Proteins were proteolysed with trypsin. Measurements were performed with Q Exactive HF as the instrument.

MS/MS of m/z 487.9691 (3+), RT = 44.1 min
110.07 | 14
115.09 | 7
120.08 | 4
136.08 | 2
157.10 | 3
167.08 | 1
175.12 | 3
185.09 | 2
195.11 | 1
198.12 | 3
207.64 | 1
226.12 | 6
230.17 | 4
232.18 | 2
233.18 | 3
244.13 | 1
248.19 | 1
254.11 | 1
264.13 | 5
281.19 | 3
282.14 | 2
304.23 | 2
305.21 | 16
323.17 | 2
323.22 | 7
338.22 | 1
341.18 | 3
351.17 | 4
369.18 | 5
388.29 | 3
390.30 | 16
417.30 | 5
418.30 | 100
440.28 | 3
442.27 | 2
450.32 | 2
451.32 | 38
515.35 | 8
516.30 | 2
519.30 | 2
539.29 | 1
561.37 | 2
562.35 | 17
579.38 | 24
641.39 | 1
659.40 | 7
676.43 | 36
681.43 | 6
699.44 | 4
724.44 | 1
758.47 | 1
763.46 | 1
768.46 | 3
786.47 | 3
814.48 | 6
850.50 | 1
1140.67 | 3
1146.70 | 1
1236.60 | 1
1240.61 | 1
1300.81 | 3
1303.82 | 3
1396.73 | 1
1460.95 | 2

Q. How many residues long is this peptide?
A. Peptide length = 8 residues.

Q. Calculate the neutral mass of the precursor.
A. 1460.885 Da, which is the difference m/z − 1.00728 multiplied by 3.

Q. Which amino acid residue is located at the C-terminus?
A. K (lysine).

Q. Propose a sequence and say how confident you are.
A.
  (+304.21)-LPPSSPQK(+304.21), probability 0.99

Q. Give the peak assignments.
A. 157.10 [int(PS-CO)] | 167.08 [int(PS-H2O)] | 185.09 [int(PS)] | 195.11 [int(PP)] | 198.12 [int(PQ-CO)] | 226.12 [int(PQ)] | 264.13 [int(PPS-H2O)] | 282.14 [int(PPS)] | 305.21 [intact tag] | 369.18 [int(PPSS)] | 390.30 [a1] | 418.30 [b1] | 451.32 [y1] | 515.35 [b2] | 561.37 [y2-H2O] | 562.35 [y2-NH3] | 579.38 [y2] | 659.40 [y3-NH3] | 676.43 [y3] | 681.43 [b4-H2O] | 699.44 [b4] | 758.47 [a5] | 763.46 [y4] | 768.46 [b5-H2O] | 786.47 [b5] | 850.50 [y5]

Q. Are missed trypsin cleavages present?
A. None present.

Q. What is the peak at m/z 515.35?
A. The signal at m/z 515.35 corresponds to b2, namely the first 2 residues (LP), charge 1+.

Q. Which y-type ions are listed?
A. y1, y2, y3, y4 and y5.

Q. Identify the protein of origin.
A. SRC kinase signaling inhibitor 1 (Srcin1, Q9QXY2), residues 504 to 511; number of other genes with the same peptide: 1.